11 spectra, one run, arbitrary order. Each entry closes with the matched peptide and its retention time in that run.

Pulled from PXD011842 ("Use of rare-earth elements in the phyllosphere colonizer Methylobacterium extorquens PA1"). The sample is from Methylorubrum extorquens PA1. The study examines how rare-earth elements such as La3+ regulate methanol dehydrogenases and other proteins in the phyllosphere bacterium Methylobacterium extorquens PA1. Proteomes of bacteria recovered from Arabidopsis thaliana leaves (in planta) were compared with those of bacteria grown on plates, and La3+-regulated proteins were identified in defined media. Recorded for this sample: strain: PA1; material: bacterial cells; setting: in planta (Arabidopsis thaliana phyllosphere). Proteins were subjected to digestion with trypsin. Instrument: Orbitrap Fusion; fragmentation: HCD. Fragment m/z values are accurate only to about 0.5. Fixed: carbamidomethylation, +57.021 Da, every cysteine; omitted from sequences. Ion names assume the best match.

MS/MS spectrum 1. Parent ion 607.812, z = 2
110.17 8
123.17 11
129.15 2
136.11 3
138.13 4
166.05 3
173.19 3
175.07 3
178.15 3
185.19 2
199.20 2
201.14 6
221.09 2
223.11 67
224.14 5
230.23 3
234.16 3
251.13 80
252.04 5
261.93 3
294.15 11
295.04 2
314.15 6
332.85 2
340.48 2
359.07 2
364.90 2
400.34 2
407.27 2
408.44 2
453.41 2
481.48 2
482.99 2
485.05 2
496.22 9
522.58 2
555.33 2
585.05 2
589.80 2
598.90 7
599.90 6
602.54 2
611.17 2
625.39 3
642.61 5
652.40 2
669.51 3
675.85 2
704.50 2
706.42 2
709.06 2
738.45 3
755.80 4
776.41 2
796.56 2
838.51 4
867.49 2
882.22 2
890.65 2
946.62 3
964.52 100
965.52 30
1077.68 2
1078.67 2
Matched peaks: 175.07 -> y1 +R; 496.22 -> y4 +AYS; 625.39 -> y5 +E; 738.45 -> y6 +I; 964.52 -> y8 +PE; 1077.68 -> y9 +L; 251.13 -> b2 +HL; 223.11 -> a2; 598.90 -> precursor-H2O++; 136.11 -> imm Y; 965.52 -> y8 isotope
Top hit: HLPEIEAYSR
Posterior probability: 0.99
Elution time: 37.2 minutes

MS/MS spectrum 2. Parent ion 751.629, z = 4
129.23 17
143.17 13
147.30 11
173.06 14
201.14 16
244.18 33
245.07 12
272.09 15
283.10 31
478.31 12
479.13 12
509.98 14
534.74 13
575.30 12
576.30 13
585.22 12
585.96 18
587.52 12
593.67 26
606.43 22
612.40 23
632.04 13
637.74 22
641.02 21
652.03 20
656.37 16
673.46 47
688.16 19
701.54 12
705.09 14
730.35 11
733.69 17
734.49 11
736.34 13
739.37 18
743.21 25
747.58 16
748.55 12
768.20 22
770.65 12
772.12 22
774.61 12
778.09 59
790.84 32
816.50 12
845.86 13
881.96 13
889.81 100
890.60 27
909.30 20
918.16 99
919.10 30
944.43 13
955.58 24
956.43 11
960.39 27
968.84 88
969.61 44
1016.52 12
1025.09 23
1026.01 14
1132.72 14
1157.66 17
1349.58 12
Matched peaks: 147.30 -> y1 +K; 244.18 -> y2 +P; 701.54 -> y6; 816.50 -> y7 +D; 705.09 -> y13++; 733.69 -> y14++ +G; 790.84 -> y15++ +N; 889.81 -> y17++ +PT; 593.67 -> y17+++; 918.16 -> y18++ +G; 968.84 -> y19++ +T; 1025.09 -> y20++ +L; 778.09 -> y23+++ +PGQ; 673.46 -> b6; 955.58 -> b9 +PGQ; 478.31 -> b9++; 730.35 -> b22+++; 129.23 -> y1-H2O; 612.40 -> y5-H2O or y18+++; 656.37 -> b6-NH3 or y12++; 747.58 -> precursor-H2O++++; 956.43 -> b9 isotope
Top hit: KVTDTQPGQLTGPTNGPNGPRADAEWAPK
Posterior probability: 0.99
Elution time: 44.6 minutes

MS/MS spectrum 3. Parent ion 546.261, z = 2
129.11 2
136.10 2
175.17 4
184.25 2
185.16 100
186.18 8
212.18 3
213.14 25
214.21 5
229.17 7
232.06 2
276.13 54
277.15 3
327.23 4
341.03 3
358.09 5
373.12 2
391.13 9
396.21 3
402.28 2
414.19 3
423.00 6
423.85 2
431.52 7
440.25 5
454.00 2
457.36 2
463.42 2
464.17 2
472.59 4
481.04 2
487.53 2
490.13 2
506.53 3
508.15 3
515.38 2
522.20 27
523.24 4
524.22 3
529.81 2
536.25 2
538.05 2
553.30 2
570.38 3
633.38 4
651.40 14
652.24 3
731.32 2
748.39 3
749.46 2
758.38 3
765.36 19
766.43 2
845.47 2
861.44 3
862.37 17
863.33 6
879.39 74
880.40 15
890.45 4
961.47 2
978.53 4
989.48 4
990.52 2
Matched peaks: 175.17 -> y1 +R; 276.13 -> y2 +T; 391.13 -> y3 +D; 522.20 -> y4 +M; 651.40 -> y5 +E; 765.36 -> y6 +N; 879.39 -> y7 +N; 440.25 -> y7++; 978.53 -> y8 +V; 213.14 -> b2 +LV; 327.23 -> b3 +N; 570.38 -> b5 +NE; 373.12 -> y3-H2O; 633.38 -> y5-H2O; 748.39 -> y6-NH3; 861.44 -> y7-H2O; 862.37 -> y7-NH3; 553.30 -> b5-NH3; 185.16 -> a2; 523.24 -> y4 isotope; 652.24 -> y5 isotope; 749.46 -> y6-NH3 isotope; 766.43 -> y6 isotope; 863.33 -> y7-NH3 isotope; 880.40 -> y7 isotope
Top hit: LVNNEMDTR
Posterior probability: 0.99
Elution time: 21.7 minutes

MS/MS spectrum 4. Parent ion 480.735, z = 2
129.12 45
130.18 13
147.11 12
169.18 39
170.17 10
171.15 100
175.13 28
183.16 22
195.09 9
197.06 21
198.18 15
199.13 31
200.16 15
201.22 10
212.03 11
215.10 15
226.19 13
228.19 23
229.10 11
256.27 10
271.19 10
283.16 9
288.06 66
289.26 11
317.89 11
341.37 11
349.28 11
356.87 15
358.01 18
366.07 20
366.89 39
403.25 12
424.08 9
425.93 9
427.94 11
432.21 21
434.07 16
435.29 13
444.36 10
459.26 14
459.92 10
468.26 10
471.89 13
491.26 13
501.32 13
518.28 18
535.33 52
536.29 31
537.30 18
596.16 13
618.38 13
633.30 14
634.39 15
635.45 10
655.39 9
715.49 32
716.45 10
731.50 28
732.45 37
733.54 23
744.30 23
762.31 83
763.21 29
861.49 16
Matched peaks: 175.13 -> y1 +R; 288.06 -> y2 +L; 403.25 -> y3 +D; 518.28 -> y4 +D; 633.30 -> y5 +D; 762.31 -> y6 +E; 861.49 -> y7 +V; 199.13 -> b2 +VV; 271.19 -> y2-NH3; 744.30 -> y6-H2O; 171.15 -> a2; 471.89 -> precursor-H2O++; 763.21 -> y6 isotope
Top hit: VVEDDDLR
Posterior probability: 0.99
Elution time: 23.1 minutes

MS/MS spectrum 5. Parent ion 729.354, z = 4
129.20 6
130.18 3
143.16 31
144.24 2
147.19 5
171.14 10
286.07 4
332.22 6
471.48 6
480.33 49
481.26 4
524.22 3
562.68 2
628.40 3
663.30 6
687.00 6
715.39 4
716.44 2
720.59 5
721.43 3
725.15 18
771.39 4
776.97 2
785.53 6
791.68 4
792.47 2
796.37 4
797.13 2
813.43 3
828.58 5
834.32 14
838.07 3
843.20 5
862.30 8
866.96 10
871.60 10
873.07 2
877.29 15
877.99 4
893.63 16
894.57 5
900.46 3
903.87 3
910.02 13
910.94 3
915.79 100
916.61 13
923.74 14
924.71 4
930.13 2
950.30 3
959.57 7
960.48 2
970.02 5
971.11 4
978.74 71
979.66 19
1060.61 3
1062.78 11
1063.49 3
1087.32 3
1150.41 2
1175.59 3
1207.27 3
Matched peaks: 147.19 -> y1 +K; 332.22 -> y3 +GK; 663.30 -> y6 +SED; 959.57 -> y9 +PAK; 480.33 -> y9++; 785.53 -> y15++; 900.46 -> y17++ +DD; 877.29 -> y24+++; 915.79 -> y25+++ +D; 171.14 -> b2 +GI; 286.07 -> b3 +D; 978.74 -> b18++; 1062.78 -> b20++ +PA; 923.74 -> b26+++; 143.16 -> a2; 960.48 -> y9 isotope
Top hit: GIDENGRPIYDDANRPGDPAKSEDGKK
Posterior probability: 0.99
Elution time: 26.2 minutes

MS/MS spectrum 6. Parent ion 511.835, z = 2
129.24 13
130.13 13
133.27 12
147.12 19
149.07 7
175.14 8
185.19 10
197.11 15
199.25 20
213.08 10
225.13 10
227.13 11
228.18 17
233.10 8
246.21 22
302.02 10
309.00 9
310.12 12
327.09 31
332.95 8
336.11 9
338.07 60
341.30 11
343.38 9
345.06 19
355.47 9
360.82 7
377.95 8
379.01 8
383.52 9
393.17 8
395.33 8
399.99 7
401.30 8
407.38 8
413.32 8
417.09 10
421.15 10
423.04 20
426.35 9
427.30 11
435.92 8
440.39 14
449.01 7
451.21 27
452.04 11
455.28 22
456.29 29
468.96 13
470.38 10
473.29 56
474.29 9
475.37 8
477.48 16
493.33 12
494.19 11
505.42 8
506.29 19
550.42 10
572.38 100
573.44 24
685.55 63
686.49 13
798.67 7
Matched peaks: 147.12 -> y1 +K; 246.21 -> y2 +V; 345.06 -> y3 +V; 473.29 -> y4 +Q; 572.38 -> y5 +V; 685.55 -> y6 +L; 343.38 -> y6++; 798.67 -> y7 +I; 399.99 -> y7++; 225.13 -> b2 +[-17.0265]-QI; 338.07 -> b3 +I; 451.21 -> b4 +L; 550.42 -> b5 +V; 130.13 -> y1-NH3; 228.18 -> y2-H2O; 327.09 -> y3-H2O; 197.11 -> a2; 310.12 -> a3; 456.29 -> y4-NH3 or y8++; 452.04 -> b4 isotope; 474.29 -> y4 isotope; 573.44 -> y5 isotope; 686.49 -> y6 isotope
Top hit: [-17.0265]-QIILVQVVK
Posterior probability: 0.99
Elution time: 94.2 minutes

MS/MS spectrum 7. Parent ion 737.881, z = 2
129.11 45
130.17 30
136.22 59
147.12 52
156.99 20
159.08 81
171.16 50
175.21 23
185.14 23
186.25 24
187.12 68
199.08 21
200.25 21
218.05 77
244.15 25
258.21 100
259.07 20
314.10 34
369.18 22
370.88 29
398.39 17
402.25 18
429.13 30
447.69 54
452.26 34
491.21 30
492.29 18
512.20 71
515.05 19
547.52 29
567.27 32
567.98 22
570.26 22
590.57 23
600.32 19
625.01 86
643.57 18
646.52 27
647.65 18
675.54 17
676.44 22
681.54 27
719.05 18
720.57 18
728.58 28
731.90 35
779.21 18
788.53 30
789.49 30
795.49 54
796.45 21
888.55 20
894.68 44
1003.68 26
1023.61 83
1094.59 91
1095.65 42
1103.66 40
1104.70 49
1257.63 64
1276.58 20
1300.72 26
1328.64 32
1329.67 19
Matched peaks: 147.12 -> y1 +K; 218.05 -> y2 +A; 452.26 -> y4 +AY; 567.27 -> y10++; 625.01 -> y11++ +D; 795.49 -> b7; 398.39 -> b7++; 1023.61 -> b9 +VE; 1094.59 -> b10 +A; 1257.63 -> b11 +Y; 1328.64 -> b12 +A; 129.11 -> y1-H2O; 200.25 -> y2-H2O; 199.08 -> a2; 314.10 -> a3; 1300.72 -> a12; 136.22 -> imm Y; 796.45 -> b7 isotope; 1095.65 -> b10 isotope; 1329.67 -> b12 isotope
Top hit: [-17.0265]-QDDRIALVEAYAK
Posterior probability: 0.99
Elution time: 68.4 minutes

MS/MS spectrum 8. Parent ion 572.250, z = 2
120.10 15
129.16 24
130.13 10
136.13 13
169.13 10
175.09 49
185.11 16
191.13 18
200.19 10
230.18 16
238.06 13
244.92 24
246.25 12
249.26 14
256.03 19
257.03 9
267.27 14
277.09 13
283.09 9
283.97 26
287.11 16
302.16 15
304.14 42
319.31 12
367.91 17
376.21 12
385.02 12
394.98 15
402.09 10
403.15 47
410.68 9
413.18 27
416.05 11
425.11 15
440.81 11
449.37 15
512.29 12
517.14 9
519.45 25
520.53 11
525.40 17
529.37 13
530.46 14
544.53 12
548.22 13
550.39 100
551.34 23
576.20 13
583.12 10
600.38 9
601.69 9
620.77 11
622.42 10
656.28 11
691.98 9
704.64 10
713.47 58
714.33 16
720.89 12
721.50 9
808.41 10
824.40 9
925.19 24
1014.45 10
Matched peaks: 175.09 -> y1 +R; 304.14 -> y2 +E; 403.15 -> y3 +V; 550.39 -> y4 +F; 713.47 -> y5 +Y; 1014.45 -> y8 +GDE; 302.16 -> b3 +EGD; 287.11 -> y2-NH3; 824.40 -> y6-H2O; 169.13 -> b2-H2O; 283.97 -> b3-H2O; 413.18 -> b4-H2O; 576.20 -> b5-H2O; 120.10 -> imm F; 136.13 -> imm Y; 551.34 -> y4 isotope; 714.33 -> y5 isotope
Top hit: EGDEYFVER
Posterior probability: 0.99
Elution time: 41.4 minutes

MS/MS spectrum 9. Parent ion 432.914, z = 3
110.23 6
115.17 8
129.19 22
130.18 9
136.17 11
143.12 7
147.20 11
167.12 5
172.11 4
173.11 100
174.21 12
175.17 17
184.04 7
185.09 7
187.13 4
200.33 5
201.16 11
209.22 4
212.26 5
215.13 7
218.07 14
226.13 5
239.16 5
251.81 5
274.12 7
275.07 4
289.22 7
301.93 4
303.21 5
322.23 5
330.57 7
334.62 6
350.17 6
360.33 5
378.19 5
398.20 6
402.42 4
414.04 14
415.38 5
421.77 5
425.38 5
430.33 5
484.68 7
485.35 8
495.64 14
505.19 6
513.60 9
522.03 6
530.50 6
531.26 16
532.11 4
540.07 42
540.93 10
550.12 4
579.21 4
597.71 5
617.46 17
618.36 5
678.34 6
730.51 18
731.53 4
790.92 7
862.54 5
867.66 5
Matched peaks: 147.20 -> y1 +K; 218.07 -> y2 +A; 289.22 -> y3 +A; 530.50 -> y5 +QL; 617.46 -> y6 +S; 730.51 -> y7 +L; 201.16 -> b2 +SL; 430.33 -> b4 +QT; 129.19 -> y1-H2O; 531.26 -> b10-H2O++; 173.11 -> a2; 540.07 -> b10++ or y10-H2O++; 618.36 -> y6 isotope; 731.53 -> y7 isotope
Top hit: SLQTHLSQLAAK
Posterior probability: 0.99
Elution time: 34.7 minutes

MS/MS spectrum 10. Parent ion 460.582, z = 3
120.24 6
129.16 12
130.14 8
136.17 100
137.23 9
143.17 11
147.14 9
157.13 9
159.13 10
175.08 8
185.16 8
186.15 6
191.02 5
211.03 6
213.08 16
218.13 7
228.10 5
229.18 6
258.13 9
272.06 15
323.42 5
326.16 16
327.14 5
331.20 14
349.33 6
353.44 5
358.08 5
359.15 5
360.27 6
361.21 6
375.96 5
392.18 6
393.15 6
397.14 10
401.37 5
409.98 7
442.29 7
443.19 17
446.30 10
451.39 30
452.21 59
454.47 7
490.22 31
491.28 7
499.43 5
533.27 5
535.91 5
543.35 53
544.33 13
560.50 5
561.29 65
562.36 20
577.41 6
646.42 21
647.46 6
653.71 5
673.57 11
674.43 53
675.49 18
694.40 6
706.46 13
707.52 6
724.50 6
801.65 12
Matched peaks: 147.14 -> y1 +K; 218.13 -> y2 +A; 331.20 -> y3 +L; 446.30 -> y4 +D; 543.35 -> y5 +P; 706.46 -> y6 +Y; 228.10 -> b2 +AR; 490.22 -> b4 +FD; 561.29 -> b5 +A; 674.43 -> b6 +I; 129.16 -> y1-H2O; 120.24 -> imm F; 136.17 -> imm Y; 491.28 -> b4 isotope; 562.36 -> b5 isotope; 675.49 -> b6 isotope; 707.52 -> y6 isotope
Top hit: ARFDAIYPDLAK
Posterior probability: 0.99
Elution time: 54.2 minutes

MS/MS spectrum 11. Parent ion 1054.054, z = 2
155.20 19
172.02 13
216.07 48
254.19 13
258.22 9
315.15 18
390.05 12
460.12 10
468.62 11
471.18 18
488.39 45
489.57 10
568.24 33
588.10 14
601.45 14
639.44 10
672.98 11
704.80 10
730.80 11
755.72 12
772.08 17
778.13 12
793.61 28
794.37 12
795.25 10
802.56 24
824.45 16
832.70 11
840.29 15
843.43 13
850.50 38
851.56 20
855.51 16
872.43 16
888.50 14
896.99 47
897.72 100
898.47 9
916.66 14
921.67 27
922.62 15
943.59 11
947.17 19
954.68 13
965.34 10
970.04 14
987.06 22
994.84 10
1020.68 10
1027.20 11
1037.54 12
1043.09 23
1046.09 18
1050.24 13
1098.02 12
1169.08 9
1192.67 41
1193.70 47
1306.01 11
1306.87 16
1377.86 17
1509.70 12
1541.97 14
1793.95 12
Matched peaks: 793.61 -> y7; 850.50 -> y8 +G; 921.67 -> y9 +A; 1020.68 -> y10 +V; 1192.67 -> y12 +GD; 896.99 -> y18++; 216.07 -> b2 +TN; 315.15 -> b3 +V; 568.24 -> b6 +PGV; 802.56 -> b8 +YA; 954.68 -> b10-H2O; 851.56 -> y8 isotope; 922.62 -> y9 isotope
Top hit: TNVPGVYAIGDVAGPPMLAHK
Posterior probability: 0.99
Elution time: 71.5 minutes